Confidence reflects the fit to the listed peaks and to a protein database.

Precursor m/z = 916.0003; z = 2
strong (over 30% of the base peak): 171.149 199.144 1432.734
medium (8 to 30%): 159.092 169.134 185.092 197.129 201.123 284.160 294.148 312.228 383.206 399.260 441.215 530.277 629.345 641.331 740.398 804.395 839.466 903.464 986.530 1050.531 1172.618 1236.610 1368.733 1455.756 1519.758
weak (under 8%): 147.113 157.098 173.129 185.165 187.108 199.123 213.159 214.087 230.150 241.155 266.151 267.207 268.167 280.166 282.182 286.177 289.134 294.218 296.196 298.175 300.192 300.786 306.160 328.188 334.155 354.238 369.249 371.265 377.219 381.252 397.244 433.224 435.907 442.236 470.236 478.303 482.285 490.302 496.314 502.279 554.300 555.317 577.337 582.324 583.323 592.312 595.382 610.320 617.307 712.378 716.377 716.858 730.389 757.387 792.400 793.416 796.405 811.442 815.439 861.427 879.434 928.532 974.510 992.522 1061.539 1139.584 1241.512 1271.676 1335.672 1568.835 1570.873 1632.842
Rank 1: VVLSPVWFVYSLFM(ox)K 99%
PTMs: oxidation on M14; Mass error: +3.8 ppm; Bond coverage: 13 of 14; Protein: NADH-cytochrome b5 reductase 3 (Cyb5r3, P20070); Taxon: Rattus norvegicus; Measured neutral mass: 1829.986 Da; Residues whose order the peaks leave open: none
Fragment assignments: y1 (147.113), SP-CO internal (157.098), imm W (159.092), PV-CO internal (169.134), a2 (171.149), LS-CO internal (173.129), SP internal (185.092), VL-CO internal (185.165), PV internal (197.129), b2 (199.144), LS internal (201.123), VL internal (213.159), y2-CH4SO (230.150), SPV-H2O internal (266.151), LSP-H2O internal (280.166), VLS-H2O internal (282.182), SPV internal (284.160), y2 (294.148), b3-H2O (294.218), LSP internal (298.175), VLS internal (300.192), WF-CO internal (306.160), b3 (312.228), WF internal (334.155), a4 (371.265), y3-CH4SO (377.219), b4-H2O (381.252), PVW internal (383.206), VLSP internal (397.244), b4 (399.260), VWF internal (433.224), y3 (441.215), SPVW internal (470.236), b5-H2O (478.303), y4-CH4SO (490.302), b5 (496.314), PVWF internal (530.277), y4 (554.300), y5-CH4SO (577.337), b6 (595.382), PVWFV internal (629.345), y5 (641.331), y6-CH4SO (740.398), y6 (804.395), y7-CH4SO (839.466), y7 (903.464), b8 (928.532), y8-CH4SO (986.530), y8 (1050.531), y9-CH4SO (1172.618), y9 (1236.610), y10-CH4SO (1271.676), y10 (1335.672), y11-CH4SO (1368.733), y11 (1432.734), y12-CH4SO (1455.756), y12 (1519.758), y13 (1632.842)

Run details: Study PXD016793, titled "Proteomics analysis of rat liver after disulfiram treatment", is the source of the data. Sample origin: Rattus norvegicus. Peptides were produced with trypsin as the protease. Spectra were acquired by HCD fragmentation; the instrument was Q Exactive.